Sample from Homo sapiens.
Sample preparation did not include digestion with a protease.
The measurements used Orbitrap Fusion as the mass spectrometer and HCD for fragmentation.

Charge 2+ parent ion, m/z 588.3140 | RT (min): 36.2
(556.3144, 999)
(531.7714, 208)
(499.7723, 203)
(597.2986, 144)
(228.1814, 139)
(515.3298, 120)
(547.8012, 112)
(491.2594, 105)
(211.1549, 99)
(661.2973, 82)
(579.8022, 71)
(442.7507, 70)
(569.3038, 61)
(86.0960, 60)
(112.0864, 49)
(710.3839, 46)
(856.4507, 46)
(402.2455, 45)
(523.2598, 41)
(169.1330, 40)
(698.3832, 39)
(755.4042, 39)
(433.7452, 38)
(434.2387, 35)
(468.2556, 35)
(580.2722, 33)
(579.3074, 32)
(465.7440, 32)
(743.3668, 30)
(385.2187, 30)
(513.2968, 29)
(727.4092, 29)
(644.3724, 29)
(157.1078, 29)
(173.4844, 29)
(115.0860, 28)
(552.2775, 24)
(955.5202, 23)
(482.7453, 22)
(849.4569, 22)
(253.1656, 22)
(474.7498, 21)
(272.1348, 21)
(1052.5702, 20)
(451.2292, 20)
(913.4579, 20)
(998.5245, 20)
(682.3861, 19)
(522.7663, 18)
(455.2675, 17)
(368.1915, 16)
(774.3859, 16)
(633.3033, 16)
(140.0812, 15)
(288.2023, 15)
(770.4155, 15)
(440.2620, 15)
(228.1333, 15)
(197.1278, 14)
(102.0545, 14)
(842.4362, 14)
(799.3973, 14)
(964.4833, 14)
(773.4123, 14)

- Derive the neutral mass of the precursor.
  1174.613 Da; that is (m/z − 1.00728) times 2.

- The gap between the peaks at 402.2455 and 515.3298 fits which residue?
  The observed gap, 113.0843, agrees with the residue mass of leucine or isoleucine (L/I), 113.0841.

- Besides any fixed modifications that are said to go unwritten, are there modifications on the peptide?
  Yes (oxidation on M3).

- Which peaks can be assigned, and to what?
  y3 = 402.2455 | y4 = 515.3298 | y5 = 644.3724 | y6 = 773.4123 | b5 = 661.2973 | b6 = 774.3859 | b7(2+) = 465.7440 | b8(2+) = 522.7663 | y2-H2O = 228.1333 | y3-NH3 = 385.2187 | y6-H2O = 755.4042 | y7-CH4SO = 856.4507 | y8-CH4SO = 955.5202 | b4-CH4SO = 468.2556 | b5-CH4SO = 597.2986 | b6-CH4SO = 710.3839 | b7-NH3 = 913.4579 | a2 = 228.1814 | a5 = 633.3033 | precursor-CH4SO(2+) = 556.3144 | precursor-H2O(2+) = 579.3074 | precursor-NH3(2+) = 579.8022 | immonium L/I = 86.0960 | immonium E = 102.0545 | immonium R-NH3 = 112.0864

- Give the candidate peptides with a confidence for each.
  RVM(+15.99)EEIRNL
Confidence: 0.99